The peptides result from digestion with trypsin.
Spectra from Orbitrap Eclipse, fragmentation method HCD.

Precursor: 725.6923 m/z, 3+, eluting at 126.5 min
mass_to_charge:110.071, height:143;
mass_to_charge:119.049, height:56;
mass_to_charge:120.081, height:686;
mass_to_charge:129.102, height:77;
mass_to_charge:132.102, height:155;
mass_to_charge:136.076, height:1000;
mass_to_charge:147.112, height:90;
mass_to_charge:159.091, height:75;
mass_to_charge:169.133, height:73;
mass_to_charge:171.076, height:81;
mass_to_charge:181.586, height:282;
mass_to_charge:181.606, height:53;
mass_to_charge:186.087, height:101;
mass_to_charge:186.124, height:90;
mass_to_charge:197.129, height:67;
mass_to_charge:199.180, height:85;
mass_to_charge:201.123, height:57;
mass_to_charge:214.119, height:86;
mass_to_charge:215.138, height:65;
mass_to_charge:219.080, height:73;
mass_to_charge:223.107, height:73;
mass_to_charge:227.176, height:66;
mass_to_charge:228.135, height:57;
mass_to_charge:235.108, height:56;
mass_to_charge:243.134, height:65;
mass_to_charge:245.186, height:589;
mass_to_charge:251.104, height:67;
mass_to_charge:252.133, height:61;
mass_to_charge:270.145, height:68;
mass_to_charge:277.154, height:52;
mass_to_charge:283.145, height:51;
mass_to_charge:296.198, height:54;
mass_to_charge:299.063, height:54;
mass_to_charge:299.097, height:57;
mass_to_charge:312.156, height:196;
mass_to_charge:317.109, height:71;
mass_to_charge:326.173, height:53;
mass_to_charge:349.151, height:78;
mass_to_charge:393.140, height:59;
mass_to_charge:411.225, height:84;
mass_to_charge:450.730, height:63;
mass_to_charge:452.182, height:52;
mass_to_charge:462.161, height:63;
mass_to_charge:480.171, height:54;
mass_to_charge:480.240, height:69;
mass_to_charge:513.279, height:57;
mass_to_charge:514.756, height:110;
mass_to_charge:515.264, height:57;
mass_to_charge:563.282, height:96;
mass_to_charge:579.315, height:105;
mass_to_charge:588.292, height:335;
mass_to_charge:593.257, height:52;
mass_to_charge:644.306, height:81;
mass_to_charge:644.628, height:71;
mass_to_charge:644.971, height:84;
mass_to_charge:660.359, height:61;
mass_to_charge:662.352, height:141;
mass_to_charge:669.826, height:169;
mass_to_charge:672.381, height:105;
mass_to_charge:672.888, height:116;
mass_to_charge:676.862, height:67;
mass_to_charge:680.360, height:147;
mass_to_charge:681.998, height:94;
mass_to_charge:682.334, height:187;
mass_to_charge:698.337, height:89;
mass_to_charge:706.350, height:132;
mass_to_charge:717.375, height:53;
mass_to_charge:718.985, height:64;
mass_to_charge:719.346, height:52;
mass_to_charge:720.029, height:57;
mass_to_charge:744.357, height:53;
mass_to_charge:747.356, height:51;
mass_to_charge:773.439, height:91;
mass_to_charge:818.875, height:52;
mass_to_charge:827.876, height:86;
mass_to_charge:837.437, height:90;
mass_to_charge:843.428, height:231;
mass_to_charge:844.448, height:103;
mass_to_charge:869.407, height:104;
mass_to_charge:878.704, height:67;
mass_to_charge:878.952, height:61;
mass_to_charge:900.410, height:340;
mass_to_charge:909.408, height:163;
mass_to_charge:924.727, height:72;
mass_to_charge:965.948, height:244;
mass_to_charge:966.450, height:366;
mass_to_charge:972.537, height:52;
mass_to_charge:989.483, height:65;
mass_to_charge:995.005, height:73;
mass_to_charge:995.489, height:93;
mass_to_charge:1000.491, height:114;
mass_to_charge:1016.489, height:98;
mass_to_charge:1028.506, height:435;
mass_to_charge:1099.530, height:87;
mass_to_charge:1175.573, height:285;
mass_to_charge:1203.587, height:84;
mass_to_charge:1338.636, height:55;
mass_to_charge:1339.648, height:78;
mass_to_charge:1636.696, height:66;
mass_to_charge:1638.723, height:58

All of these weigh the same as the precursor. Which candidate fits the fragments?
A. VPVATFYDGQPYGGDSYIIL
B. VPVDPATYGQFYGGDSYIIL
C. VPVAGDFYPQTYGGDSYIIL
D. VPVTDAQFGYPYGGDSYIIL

The peptide is VPVDPATYGQFYGGDSYIIL (B). Compare the matched b and y ions: 8 for A, 13 for B, 8 for C and 8 for D.

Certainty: secure
Explained peaks: Imm-Y 136.076, Imm-F 120.081, y2 245.186, b10 1028.506, b11 1175.573, b8 843.428, int PVD 312.156, y1 132.102, b7 680.360, b7-H2O 662.352, y9 1000.491, b6 579.315, y8 837.437, b4 411.225, int YGQ 349.151, b12 M+1 1339.648, a2 169.133, int GGDS 317.109, int PAT 270.145, b2 197.129, y2-H2O 227.176, int PAT-H2O 252.133, int YGGD 393.140, b12 1338.636, b3 296.198